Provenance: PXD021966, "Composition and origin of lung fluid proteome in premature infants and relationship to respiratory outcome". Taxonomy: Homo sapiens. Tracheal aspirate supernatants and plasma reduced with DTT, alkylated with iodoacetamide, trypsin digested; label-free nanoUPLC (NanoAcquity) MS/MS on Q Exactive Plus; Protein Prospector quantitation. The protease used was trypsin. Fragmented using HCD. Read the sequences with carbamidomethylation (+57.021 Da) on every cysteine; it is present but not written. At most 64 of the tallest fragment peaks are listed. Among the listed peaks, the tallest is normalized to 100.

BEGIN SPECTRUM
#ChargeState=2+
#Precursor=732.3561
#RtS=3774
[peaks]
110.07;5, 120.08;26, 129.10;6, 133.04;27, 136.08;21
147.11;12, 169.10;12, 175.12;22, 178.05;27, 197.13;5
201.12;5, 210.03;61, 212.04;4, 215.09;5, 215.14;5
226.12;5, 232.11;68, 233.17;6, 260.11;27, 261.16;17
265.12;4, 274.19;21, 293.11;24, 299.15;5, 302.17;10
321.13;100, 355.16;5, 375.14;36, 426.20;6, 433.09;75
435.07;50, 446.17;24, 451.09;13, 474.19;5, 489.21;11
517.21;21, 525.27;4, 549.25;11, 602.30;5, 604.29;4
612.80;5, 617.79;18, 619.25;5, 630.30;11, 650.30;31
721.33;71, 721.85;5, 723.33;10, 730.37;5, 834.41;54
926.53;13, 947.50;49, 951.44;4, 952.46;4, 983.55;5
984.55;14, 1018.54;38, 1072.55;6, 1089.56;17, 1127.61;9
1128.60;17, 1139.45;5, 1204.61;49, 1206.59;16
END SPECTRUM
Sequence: CVDAALLATQMDR
ID confidence: 99%
Chemical formula: C59H102N18O21S2
Monoisotopic mass: 1462.6908 Da
Precursor error: +4.7 ppm
Backbone bonds with an ion: 9 of 12
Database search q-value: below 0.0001
From protein: Mesothelin (MSLN, Q13421)
Residues: 326-338
Organism: Homo sapiens
Precursor neutral mass: 1462.698 Da
Termini: one end was not made by the enzyme
Ions assigned:
m/z 133.04: a1
m/z 175.12: y1
m/z 232.11: a2
m/z 260.11: b2
m/z 375.14: b3
m/z 446.17: b4
m/z 489.21: a5
m/z 517.21: b5
m/z 549.25: y4
m/z 602.30: a6
m/z 630.30: b6
m/z 650.30: y5
m/z 721.33: y6
m/z 834.41: y7
m/z 947.50: y8
m/z 1018.54: y9
m/z 1072.55: y10-NH3
m/z 1089.56: y10
m/z 1204.61: y11